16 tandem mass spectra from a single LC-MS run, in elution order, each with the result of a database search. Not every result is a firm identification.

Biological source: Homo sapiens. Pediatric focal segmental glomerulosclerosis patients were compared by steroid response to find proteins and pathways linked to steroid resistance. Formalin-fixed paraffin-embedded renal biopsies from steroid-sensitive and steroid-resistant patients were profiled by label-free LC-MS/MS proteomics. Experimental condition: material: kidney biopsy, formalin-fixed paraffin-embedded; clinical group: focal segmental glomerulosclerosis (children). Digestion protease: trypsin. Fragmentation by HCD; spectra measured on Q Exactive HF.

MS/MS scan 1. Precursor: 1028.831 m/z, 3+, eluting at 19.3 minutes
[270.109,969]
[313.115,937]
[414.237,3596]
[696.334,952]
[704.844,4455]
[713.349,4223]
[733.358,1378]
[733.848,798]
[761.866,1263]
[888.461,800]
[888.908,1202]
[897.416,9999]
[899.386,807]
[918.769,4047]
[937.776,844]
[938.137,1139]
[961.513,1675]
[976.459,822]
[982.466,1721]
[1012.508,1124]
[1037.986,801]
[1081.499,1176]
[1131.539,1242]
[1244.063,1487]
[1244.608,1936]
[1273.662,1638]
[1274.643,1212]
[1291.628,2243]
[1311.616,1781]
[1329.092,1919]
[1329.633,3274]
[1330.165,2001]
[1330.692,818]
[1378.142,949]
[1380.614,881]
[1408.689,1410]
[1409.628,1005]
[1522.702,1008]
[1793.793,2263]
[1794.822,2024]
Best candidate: GDTGPP[Oxidation]GPQGLQGLP[Oxidation]GTGGPP[Oxidation]GENGKP[Oxidation]GEP[Oxidation]GPK - very weak, 30%; else none of these - moderate, 70%
Annotation: 313.12 is b4-H2O+, 414.24 is y4+, 696.33 is y7-NH3+, 704.84 is y14++, 713.35 is y7+, 733.36 is y15++, 761.87 is y16++, 888.91 is y19-NH3++, 897.42 is y19++, 982.47 is y21++, 1012.51 is y10+, 1037.99 is y22-NH3++, 1131.54 is y24++, 1291.63 is b14+, 1311.62 is y13+, 1408.69 is y14+, 1522.70 is y16+

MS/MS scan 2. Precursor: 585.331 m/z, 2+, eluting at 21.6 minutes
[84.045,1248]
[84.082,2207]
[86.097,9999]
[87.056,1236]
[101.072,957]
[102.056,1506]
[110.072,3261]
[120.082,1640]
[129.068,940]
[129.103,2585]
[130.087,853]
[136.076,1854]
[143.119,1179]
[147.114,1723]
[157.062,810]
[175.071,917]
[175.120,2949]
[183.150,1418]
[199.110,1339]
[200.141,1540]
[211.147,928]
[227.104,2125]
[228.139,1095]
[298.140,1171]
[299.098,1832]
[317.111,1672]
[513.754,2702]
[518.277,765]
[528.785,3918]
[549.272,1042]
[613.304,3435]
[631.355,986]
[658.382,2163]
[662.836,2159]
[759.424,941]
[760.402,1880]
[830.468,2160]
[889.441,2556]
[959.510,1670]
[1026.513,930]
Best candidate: not identified

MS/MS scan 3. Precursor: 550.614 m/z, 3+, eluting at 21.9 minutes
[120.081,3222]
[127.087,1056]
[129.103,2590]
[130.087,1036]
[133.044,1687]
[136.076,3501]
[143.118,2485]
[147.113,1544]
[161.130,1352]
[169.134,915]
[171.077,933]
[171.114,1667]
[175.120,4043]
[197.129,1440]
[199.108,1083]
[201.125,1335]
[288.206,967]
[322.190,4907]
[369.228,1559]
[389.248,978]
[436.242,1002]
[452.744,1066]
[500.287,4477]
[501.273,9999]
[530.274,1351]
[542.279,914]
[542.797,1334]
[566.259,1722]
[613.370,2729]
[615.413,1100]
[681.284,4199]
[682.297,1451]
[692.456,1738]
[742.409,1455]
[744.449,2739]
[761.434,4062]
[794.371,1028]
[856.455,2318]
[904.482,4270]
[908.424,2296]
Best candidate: K[Methyl]AGTQIENIDEDFR - strong, 85%; else none of these - very weak, 15%
Elemental formula: C70H112N20O26
Calculated monoisotopic mass: 1648.8057 Da
Explained intensity: 39%
Bond coverage: 8 of 13
Annotation: 120.08 is immonium F, 127.09 is b3-H2O++, 175.12 is y1+, 197.13 is b2-NH3+, 322.19 is y2+, 500.29 is b5+, 566.26 is y4+, 613.37 is b6+, 681.28 is y5+, 742.41 is b7+, 794.37 is y6+, 856.46 is b8+, 908.42 is y7+

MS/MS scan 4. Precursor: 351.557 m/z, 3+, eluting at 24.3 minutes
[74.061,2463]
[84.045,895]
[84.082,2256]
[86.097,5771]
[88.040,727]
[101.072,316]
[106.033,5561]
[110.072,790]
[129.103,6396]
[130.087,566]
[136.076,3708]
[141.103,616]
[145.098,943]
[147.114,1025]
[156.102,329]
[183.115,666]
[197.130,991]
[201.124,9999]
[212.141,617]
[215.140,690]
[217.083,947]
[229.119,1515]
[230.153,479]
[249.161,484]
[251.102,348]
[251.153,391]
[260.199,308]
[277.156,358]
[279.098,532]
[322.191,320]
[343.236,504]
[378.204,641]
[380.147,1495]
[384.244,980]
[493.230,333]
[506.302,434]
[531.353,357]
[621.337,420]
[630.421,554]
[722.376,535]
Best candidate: TALHVASLIK - strong, 85%; else none of these - very weak, 15%
Elemental formula: C48H85N13O13
Calculated monoisotopic mass: 1051.6390 Da
Explained intensity: 40%
Bond coverage: 5 of 9
Annotation: 74.06 is y1++, 84.08 is immonium K-NH3, 86.10 is immonium L/I, 110.07 is immonium H, 129.10 is y1-H2O+, 130.09 is y1-NH3+, 145.10 is a2+, 147.11 is y1+, 260.20 is y2+, 322.19 is internal-ALH, 384.24 is y7++, 531.35 is y5+, 630.42 is y6+

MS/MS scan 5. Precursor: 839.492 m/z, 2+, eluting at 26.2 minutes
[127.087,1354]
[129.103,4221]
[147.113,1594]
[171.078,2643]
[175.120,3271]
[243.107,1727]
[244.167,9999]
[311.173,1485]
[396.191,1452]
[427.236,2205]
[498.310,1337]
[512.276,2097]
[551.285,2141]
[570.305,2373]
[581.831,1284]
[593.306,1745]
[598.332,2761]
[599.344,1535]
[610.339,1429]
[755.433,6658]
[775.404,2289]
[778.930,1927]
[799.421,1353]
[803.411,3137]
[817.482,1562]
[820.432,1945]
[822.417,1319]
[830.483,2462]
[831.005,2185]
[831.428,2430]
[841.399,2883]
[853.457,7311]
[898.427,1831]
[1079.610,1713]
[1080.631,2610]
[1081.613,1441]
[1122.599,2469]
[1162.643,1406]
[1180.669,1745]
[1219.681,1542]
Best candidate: no reliable match

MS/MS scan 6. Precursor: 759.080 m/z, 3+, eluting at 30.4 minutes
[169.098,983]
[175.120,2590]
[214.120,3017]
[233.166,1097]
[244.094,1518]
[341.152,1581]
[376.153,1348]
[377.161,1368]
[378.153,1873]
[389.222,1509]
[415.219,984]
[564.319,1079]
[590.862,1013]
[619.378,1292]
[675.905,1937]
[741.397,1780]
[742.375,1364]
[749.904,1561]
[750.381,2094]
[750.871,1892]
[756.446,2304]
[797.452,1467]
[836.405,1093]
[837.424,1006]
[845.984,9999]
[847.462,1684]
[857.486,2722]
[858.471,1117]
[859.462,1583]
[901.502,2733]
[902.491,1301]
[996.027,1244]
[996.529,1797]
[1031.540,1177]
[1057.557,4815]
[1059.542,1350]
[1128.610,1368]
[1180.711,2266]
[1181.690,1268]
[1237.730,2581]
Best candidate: VNAGDQPGADLGPLITPQAK[Methyl]E[Methyl]R - very weak, 35%; else none of these - moderate, 65%
Annotation: 175.12 is y1+, 214.12 is b2+, 244.09 is internal-DQ, 590.86 is y10++, 619.38 is y11++, 675.91 is y12++, 756.45 is y6+, 797.45 is y15++, 845.98 is y16++, 857.49 is y7+, 901.50 is y17-NH3++, 996.03 is y19++, 996.53 is y19++ 13C, 1031.54 is y20++, 1180.71 is y10+, 1237.73 is y11+

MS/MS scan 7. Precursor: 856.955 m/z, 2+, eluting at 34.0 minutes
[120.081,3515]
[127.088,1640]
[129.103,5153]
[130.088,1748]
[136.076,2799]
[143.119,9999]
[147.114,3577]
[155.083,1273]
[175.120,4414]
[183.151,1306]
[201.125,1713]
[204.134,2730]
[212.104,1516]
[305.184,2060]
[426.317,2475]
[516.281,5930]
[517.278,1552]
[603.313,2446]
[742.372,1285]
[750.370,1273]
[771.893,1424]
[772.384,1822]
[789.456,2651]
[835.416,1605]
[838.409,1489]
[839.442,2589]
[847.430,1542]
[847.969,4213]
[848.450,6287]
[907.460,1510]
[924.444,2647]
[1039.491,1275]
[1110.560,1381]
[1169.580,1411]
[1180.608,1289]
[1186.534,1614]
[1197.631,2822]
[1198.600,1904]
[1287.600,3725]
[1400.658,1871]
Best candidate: GLK[Methyl]LTFDSSFSPNTGK - strong, 90%
Elemental formula: C77H121N19O25
Calculated monoisotopic mass: 1711.8781 Da
Explained intensity: 66%
Bond coverage: 12 of 15
Annotation: 120.08 is immonium F, 129.10 is y1-H2O+, 130.09 is y1-NH3+, 143.12 is a2+, 147.11 is y1+, 204.13 is y2+, 212.10 is internal-PN, 305.18 is y3+, 426.32 is b4+, 516.28 is y5+, 603.31 is y6+, 750.37 is y7+, 771.89 is y14++, 789.46 is b7+, 848.45 is prec-NH3++, 924.44 is y9+, 1039.49 is y10+, 1180.61 is b11-NH3+, 1186.53 is y11+, 1197.63 is b11+, 1287.60 is y12+, 1400.66 is y13+

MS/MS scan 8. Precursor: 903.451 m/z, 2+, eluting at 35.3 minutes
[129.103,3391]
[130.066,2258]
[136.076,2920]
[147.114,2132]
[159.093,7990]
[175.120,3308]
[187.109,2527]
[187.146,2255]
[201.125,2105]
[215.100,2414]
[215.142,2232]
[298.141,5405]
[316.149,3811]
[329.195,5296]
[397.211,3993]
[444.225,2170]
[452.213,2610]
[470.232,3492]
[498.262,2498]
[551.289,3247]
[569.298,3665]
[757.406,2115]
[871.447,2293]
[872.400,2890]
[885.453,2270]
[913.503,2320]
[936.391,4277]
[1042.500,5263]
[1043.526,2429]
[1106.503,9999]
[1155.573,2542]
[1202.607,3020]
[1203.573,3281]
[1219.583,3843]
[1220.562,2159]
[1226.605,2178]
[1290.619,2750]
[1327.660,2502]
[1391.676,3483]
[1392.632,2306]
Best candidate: DVTVTAIGIGDM[Oxidation]FH[Carbamidomethyl]EK - moderate, 65%; else DVTVTAIGIGDM[Oxidation]FHE[Carbamidomethyl]K - very weak, 10%; else none of these - very weak, 25%
The site of the modification is ambiguous.
Annotation (first sequence): 129.10 is y1-H2O+, 147.11 is y1+, 187.11 is a2+, 201.13 is internal-VT, 215.10 is b2+, 298.14 is b3-H2O+, 316.15 is b3+, 397.21 is b4-H2O+, 470.23 is y3+, 498.26 is b5-H2O+, 569.30 is b6-H2O+, 757.41 is b8+, 871.45 is prec-CH4SO++, 936.39 is y7+, 1042.50 is y9-CH4SO+, 1106.50 is y9+, 1219.58 is y10+, 1290.62 is y11+, 1327.66 is y12-CH4SO+, 1391.68 is y12+

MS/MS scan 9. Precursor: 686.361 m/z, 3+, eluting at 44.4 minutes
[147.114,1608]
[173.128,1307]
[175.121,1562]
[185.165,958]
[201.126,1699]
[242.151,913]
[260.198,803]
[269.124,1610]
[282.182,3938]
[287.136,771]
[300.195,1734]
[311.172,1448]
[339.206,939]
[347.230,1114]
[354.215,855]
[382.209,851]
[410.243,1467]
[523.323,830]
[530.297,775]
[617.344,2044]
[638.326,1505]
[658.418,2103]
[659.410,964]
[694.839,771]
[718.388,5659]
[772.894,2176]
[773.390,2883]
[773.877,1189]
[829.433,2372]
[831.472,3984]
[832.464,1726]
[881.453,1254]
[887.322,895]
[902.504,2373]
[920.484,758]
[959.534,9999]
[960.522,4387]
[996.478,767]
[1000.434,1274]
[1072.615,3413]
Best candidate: AGASIIGVNC[Carbamidomethyl]H[Carbamidomethyl]FDPTISLK - very weak, 35%; else none of these - moderate, 65%
Annotation: 147.11 is y1+, 260.20 is y2+, 269.12 is b4-H2O+, 287.14 is b4+, 347.23 is y3+, 382.21 is b5-H2O+, 658.42 is y6+, 694.84 is y11++, 829.43 is y14++, 902.50 is y8-H2O+, 920.48 is y16-H2O++

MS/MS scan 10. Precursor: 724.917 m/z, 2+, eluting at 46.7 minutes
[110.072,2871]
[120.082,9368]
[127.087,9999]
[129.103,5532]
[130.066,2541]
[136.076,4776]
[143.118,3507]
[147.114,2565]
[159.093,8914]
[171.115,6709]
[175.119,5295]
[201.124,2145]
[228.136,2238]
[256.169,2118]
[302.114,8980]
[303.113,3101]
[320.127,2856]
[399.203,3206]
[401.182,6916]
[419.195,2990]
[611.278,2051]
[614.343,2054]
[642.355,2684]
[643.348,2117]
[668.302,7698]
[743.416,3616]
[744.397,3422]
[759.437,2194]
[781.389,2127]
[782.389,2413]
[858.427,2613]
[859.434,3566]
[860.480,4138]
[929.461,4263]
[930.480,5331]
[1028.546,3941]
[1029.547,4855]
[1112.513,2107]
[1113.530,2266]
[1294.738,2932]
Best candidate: GVVFSVTTVDLK[Formyl]R - weak, 40%; else none of these - weak, 60%
Annotation: 120.08 is immonium F, 129.10 is a2+, 175.12 is y1+, 256.17 is b3+, 759.44 is y6+, 860.48 is y7+, 1029.55 is y9-NH3+

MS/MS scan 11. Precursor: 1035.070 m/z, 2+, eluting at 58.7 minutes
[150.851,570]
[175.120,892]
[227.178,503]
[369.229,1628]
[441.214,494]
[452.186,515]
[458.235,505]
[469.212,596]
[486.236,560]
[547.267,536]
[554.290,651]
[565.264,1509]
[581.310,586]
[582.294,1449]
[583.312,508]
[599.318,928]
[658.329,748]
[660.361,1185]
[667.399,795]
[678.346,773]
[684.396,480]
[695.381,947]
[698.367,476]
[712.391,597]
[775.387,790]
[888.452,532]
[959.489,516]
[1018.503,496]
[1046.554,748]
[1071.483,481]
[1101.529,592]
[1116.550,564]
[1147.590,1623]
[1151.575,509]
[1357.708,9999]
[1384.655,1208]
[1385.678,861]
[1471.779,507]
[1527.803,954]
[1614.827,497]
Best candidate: none found

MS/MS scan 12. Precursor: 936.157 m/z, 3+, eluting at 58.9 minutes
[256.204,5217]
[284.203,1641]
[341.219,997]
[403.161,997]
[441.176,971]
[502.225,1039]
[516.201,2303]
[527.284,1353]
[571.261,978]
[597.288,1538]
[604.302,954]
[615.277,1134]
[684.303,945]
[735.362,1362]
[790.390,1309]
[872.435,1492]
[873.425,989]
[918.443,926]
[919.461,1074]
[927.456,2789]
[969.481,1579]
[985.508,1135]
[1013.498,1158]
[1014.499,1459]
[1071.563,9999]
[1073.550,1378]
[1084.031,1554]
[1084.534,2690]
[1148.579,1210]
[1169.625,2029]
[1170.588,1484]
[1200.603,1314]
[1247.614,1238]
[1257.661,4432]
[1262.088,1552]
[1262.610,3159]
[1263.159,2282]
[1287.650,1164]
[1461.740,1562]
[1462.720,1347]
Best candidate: [Carbamidomethyl]-ILGEGIAASPEHIDVVYLHGYGWPR - very weak, 35%; else none of these - moderate, 65%
Annotation: 256.20 is a2+, 341.22 is b3+, 527.28 is b5+, 735.36 is y6+, 969.48 is y16++, 985.51 is y8+, 1084.03 is y19++, 1084.53 is y19++ 13C, 1148.58 is y9+, 1247.61 is y10+, 1461.74 is y12+

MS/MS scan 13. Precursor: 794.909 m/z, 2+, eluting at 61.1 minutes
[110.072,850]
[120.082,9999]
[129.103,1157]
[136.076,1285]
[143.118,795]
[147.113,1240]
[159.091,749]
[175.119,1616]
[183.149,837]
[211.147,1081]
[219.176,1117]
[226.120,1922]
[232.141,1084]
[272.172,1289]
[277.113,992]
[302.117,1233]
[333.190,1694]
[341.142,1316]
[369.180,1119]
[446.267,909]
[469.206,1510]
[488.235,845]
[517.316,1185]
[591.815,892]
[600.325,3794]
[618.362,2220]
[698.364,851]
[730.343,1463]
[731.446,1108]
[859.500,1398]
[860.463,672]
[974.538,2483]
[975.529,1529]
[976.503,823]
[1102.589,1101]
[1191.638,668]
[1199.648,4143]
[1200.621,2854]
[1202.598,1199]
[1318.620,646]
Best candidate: [Formyl]-VDFPQDQLTALTGR - moderate, 80%; else none of these - very weak, 20%
Annotation: 120.08 is immonium F, 175.12 is y1+, 226.12 is internal-PQ, 232.14 is y2+, 333.19 is y3+, 446.27 is y4+, 469.21 is b4-H2O+, 517.32 is y5+, 591.82 is y11-NH3++, 600.33 is y11++, 618.36 is y6+, 731.45 is y7+, 859.50 is y8+, 974.54 is y9+, 1102.59 is y10+, 1199.65 is y11+

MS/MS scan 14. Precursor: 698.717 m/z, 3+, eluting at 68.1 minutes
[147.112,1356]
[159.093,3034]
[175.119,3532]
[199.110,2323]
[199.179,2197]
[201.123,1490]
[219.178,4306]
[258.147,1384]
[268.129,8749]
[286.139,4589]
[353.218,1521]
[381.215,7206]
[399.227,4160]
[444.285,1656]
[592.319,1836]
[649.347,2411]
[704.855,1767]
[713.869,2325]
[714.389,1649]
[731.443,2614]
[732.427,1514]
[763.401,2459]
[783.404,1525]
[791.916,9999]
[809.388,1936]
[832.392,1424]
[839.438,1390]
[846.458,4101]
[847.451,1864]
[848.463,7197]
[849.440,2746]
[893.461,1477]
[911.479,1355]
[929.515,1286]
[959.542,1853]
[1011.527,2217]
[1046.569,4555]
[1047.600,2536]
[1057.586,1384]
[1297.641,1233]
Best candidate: [Formyl]-VASLIGVEGGHSIDSSLGVLR - strong, 90%
Elemental formula: C90H152N26O31
Calculated monoisotopic mass: 2093.1117 Da
Explained intensity: 72%
Bond coverage: 14 of 20
Annotation: 175.12 is y1+, 199.11 is b2+, 201.12 is internal-SL, 258.15 is a3+, 268.13 is b3-H2O+, 286.14 is b3+, 381.22 is b4-H2O+, 399.23 is b4+, 444.29 is y4+, 592.32 is y11++, 649.35 is y13++, 704.86 is y14-H2O++, 713.87 is y14++, 731.44 is y7+, 763.40 is y15++, 783.40 is y16-NH3++, 791.92 is y16++, 839.44 is y17-H2O++, 846.46 is y8+, 848.46 is y17++, 893.46 is b10-H2O+, 911.48 is b10+, 959.54 is y9+, 1046.57 is y10+

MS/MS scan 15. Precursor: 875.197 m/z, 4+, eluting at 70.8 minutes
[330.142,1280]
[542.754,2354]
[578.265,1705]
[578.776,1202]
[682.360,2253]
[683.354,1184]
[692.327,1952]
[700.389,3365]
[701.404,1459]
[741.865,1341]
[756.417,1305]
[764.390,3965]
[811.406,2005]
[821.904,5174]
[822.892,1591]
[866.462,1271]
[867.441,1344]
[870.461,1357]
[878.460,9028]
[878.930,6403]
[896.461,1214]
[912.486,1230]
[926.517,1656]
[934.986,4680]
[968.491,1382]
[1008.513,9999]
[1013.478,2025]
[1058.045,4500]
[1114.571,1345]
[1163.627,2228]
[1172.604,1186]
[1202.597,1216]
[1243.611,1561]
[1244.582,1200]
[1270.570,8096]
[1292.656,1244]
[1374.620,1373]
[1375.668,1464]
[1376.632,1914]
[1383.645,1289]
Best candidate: [Carbamidomethyl]-YPPPAVESDAADIVFLIDSSEGVRPDGFAHIR - very weak, 30%; else none of these - moderate, 70%
Annotation: 682.36 is b6+, 683.35 is y6-NH3+, 700.39 is y6+, 764.39 is y14++, 811.41 is b7+, 821.90 is y15++, 867.44 is y24+++, 896.46 is y25+++, 912.49 is y8+, 934.99 is y17++, 1008.51 is y18++, 1058.05 is y19++, 1270.57 is b12+, 1383.65 is b13+

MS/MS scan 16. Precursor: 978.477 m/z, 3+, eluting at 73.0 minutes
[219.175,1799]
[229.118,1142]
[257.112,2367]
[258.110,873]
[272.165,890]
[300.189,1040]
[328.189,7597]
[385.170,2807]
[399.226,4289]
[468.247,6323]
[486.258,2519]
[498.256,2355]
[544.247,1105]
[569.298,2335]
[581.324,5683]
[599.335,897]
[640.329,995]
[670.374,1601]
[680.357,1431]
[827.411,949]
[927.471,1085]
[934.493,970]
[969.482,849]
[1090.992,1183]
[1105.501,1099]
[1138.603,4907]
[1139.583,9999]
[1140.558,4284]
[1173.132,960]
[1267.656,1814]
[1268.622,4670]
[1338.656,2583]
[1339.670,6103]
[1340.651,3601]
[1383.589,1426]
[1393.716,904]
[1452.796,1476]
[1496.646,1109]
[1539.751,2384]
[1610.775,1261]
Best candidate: [Formyl]-VEQIAAIAQELNELDYYDSHNVNTR - very weak, 30%; else none of these - moderate, 70%
Annotation: 229.12 is a2+, 257.11 is b2+, 385.17 is b3+, 498.26 is b4+, 544.25 is y9-H2O++, 569.30 is b5+, 640.33 is b6+, 827.41 is y7+, 934.49 is b9-H2O+, 1090.99 is y18++, 1105.50 is y9+, 1383.59 is y11+